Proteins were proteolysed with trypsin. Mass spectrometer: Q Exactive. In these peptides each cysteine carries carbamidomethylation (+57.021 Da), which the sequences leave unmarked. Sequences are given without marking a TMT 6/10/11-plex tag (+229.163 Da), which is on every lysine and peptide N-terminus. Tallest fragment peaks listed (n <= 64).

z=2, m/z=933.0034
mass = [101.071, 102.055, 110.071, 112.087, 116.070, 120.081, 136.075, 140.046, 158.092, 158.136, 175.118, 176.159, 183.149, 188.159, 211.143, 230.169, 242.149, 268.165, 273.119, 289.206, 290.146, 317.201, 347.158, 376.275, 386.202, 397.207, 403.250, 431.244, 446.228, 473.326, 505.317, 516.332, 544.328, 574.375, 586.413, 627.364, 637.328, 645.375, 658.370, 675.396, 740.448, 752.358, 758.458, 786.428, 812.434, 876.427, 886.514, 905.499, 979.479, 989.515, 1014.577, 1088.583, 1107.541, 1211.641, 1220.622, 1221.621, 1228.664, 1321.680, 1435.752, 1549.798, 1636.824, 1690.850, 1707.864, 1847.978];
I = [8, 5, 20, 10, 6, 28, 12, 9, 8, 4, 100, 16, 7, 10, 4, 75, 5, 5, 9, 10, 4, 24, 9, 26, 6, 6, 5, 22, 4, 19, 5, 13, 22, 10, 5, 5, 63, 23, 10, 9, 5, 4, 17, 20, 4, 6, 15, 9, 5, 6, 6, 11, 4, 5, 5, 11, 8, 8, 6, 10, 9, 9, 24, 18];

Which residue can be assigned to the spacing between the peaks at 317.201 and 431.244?
The gap amounts to 114.043; the matching residue is asparagine (N) at residue mass 114.043.

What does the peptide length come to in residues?
Length: 14 residues.

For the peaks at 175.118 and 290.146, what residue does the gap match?
The spacing comes out at 115.028. That corresponds to aspartate (D), residue mass 115.027.

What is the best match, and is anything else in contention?
SNLTLQQVDSFLDR [confident]

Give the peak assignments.
immonium Q (101.071), immonium R-17 (112.087), immonium F (120.081), y_1-17 (158.092), y_1 (175.118), intact tag (230.169), int. LQ (242.149), y_2-17 (273.119), a_1 (289.206), y_2 (290.146), b_1 (317.201), y_3-17 (386.202), a_2 (403.250), b_2 (431.244), a_3 (516.332), b_3 (544.328), b_4-18 (627.364), y_5 (637.328), b_4 (645.375), b_5-18 (740.448), y_6 (752.358), b_5 (758.458), b_6 (886.514), y_8 (979.479), b_7 (1014.577), y_9 (1107.541), b_9-17 (1211.641), y_10 (1220.622), b_9 (1228.664), y_11 (1321.680)

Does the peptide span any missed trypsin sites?
No missed cleavages.